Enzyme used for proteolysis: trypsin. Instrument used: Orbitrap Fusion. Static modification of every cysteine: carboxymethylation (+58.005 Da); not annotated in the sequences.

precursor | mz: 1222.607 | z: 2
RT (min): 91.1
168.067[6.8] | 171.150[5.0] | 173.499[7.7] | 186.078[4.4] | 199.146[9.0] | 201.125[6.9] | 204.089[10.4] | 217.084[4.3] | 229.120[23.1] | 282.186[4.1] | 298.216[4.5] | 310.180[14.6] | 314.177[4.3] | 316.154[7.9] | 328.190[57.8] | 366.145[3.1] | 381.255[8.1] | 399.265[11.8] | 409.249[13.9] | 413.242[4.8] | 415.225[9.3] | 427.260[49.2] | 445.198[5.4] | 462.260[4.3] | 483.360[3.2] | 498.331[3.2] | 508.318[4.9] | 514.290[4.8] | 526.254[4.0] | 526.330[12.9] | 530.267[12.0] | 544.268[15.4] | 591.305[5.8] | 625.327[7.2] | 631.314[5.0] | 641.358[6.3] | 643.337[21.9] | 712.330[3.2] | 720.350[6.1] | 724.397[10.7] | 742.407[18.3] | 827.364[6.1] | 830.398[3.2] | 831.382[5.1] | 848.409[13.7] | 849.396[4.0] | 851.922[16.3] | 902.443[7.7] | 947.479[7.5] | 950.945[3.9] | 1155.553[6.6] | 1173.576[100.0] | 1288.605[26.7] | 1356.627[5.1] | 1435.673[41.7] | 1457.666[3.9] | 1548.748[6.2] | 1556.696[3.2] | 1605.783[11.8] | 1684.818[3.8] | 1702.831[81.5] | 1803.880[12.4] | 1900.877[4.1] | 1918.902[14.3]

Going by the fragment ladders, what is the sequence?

Precursor at m/z 1222.607 and 2+, hence neutral mass 2443.199 Da.

y ladder (C-terminus first), start = water + proton (19.018):
y? 462.260: +443.242 = a gap, not read here
y? 591.305: +129.045 = E
y? 720.350: +129.045 = E
y? 848.409: +128.059 = Q
y? 947.479: +99.070 = V
y? 1173.576: +226.097 = a mass that would fit E + P
y? 1288.605: +115.029 = D
y? 1435.673: +147.068 = F
y? 1548.748: +113.075 = L/I
y? 1605.783: +57.035 = G
y? 1702.831: +97.048 = P
y? 1803.880: +101.049 = T
y? 1918.902: +115.022 = D
Beyond the last y ion, up to the whole peptide (MH+): 525.30 = a gap, not read here

b series, reading in from the N-terminus, initial value a proton (1.007):
b2 229.120: +228.113 = a mass that would fit D + L/I, or E + V, or M + P
b3 328.190: +99.070 = V
b4 427.260: +99.070 = V
b5 526.330: +99.070 = V
b6 641.358: +115.028 = D
b7 742.407: +101.049 = T

These singly charged ions give only part of the sequence: <228.113>VVVDTPGLFD<226.097>VQEE<443.242>. L is written for L/I.

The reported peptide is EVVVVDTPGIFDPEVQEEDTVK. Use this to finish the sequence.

228.113 Da is EV, whose residues add up to 228.111.
226.097 Da is PE, whose residues add up to 226.095.
443.242 Da is DTVK, whose residues add up to 443.238.
Calculated mass 2443.201 Da; observed 2443.199 Da.

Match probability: 99%
Peak labels: 462.260 y4, 591.305 y5, 720.350 y6, 848.409 y7, 947.479 y8, 1173.576 y10, 1288.605 y11, 1435.673 y12, 1548.748 y13, 1605.783 y14, 1702.831 y15, 851.922 y15++, 1803.880 y16, 902.443 y16++, 1918.902 y17, 229.120 b2, 328.190 b3, 427.260 b4, 526.330 b5, 641.358 b6, 742.407 b7, 830.398 y7-H2O, 831.382 y7-NH3, 1684.818 y15-H2O, 310.180 b3-H2O, 409.249 b4-H2O, 508.318 b5-H2O, 724.397 b7-H2O, 201.125 a2, 399.265 a4, 498.331 a5, 171.150 VV-CO internal, 199.146 VV internal, 217.084 DT internal, 298.216 VVV internal, 314.177 VVD internal, 316.154 VDT internal, 413.242 VVVD internal, 415.225 VVDT internal, 445.198 EDTV internal, 530.267 PGIFD internal